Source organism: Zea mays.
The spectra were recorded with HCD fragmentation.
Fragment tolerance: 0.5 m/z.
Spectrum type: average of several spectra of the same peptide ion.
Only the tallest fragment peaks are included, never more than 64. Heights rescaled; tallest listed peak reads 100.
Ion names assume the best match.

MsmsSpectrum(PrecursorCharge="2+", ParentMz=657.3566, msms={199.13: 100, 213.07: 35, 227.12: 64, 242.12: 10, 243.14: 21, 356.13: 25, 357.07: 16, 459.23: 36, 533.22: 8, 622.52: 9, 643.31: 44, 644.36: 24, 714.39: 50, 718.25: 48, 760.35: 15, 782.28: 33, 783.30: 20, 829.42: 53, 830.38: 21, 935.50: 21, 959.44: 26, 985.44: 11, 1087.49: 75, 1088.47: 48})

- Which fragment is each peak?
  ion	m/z
a2	199.13
b2	227.12
b3	356.13
y4	459.23
y6	643.31
y6 isotope	644.36
y7	714.39
y8	829.42
y8 isotope	830.38
y10	1087.49
y10 isotope	1088.47

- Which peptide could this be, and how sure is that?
  1. LLEEDAALVNAR: 0.99

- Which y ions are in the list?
  y4, y6, y7, y8 and y10.